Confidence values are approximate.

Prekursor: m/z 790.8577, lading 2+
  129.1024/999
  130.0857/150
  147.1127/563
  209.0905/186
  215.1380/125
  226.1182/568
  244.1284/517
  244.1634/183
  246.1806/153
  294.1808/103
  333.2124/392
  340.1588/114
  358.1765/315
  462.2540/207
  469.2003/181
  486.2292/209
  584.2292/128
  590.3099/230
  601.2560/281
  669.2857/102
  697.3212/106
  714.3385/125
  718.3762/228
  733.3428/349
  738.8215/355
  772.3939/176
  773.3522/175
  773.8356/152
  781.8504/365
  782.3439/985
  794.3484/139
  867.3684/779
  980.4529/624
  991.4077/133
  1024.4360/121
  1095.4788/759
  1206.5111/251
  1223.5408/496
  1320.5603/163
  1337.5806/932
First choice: DKNQDLC[Methylthio]QQESVK 0.99
Mods: methylthio (MMTS) blocking on C7
Molecular formula: C62H105N19O25S2
Calculated mass: 1579.6970 Da
Error: +2.4 ppm
Backbone bonds with an ion: 12 of 12
Protein's organism: Rattus norvegicus
Neutral mass: 1579.701 Da
Peak assignments:
129.1024 → y1-H2O
130.0857 → y1-NH3
147.1127 → y1
226.1182 → b2-H2O
244.1284 → b2
246.1806 → y2
333.2124 → y3
340.1588 → b3-H2O
462.2540 → y4
469.2003 → b4-NH3
486.2292 → b4
584.2292 → b5-NH3
590.3099 → y5
601.2560 → b5
697.3212 → b6-NH3
714.3385 → b6
718.3762 → y6
733.3428 → y12++
781.8504 → parent-H2O++
782.3439 → parent-NH3++
867.3684 → y7
980.4529 → y8
1095.4788 → y9
1206.5111 → y10-NH3
1223.5408 → y10
1320.5603 → y11-NH3
1337.5806 → y11

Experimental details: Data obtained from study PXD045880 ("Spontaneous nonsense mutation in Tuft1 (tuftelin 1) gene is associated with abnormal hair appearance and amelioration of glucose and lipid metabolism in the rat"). The sample was prepared from Rattus norvegicus. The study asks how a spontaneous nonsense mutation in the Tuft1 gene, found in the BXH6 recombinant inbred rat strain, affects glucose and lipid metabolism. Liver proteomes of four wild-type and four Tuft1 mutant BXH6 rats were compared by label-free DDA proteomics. Recorded for this sample: strain: BXH6 recombinant inbred; material: liver; genotype: wild type. The protease used was trypsin. Acquisition: HCD on Orbitrap Exploris 480.